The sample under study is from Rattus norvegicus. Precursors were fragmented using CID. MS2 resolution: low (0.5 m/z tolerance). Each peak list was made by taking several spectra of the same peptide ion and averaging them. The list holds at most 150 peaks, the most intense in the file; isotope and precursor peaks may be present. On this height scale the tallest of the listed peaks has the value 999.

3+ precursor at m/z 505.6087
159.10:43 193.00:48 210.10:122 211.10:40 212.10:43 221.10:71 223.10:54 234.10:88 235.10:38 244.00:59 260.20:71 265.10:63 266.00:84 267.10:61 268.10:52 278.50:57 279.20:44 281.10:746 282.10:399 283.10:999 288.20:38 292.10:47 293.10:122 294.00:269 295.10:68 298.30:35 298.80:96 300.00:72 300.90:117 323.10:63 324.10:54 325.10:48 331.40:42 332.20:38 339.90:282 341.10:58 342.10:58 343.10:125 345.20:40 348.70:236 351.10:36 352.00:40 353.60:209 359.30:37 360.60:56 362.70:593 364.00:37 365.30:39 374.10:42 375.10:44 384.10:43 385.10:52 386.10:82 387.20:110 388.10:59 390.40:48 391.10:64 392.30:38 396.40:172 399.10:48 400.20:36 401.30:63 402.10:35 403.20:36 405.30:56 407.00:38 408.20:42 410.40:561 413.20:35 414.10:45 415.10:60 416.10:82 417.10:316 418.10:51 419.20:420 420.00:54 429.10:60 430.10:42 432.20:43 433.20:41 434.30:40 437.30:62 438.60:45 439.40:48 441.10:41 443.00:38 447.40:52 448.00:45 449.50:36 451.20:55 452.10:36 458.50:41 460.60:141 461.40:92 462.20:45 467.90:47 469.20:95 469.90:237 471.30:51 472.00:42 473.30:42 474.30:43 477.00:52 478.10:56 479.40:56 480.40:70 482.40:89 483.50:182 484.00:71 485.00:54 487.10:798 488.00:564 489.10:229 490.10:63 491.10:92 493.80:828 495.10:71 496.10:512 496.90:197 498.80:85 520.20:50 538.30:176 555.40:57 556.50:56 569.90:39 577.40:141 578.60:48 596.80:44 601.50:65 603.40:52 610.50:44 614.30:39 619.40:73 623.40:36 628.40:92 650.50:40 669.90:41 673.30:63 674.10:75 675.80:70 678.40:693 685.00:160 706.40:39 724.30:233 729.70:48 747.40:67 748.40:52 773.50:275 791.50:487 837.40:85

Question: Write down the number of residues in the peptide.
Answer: The peptide is 13 residues long.

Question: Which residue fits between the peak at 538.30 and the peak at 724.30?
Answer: The observed gap, 186.00, agrees with the residue mass of tryptophan (W), 186.08.

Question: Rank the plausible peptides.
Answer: NHANTWLTAFVLK (99%)

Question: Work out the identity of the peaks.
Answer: immonium W at 159.10, b2-18 at 234.10, y2 at 260.20, b3 at 323.10, y6(2+) at 339.90, b6-18(2+) at 353.60, y3 at 359.30, b6(2+) at 362.70, y7(2+) at 396.40, b7-18(2+) at 410.40, b7(2+) at 419.20, b8(2+) at 469.90, b5 at 538.30, y5 at 577.40, y5+i at 578.60, b11(2+) at 628.40, y6 at 678.40, b12(2+) at 685.00, b6 at 724.30, y7 at 791.50, b7 at 837.40

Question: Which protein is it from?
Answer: Alpha-2-macroglobulin (A2m, P06238), residues 1033 to 1045.

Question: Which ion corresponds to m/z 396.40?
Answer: Ion: y7(2+). m/z: 396.40. Corresponds to the last 7 residues (LTAFVLK), charge 2+.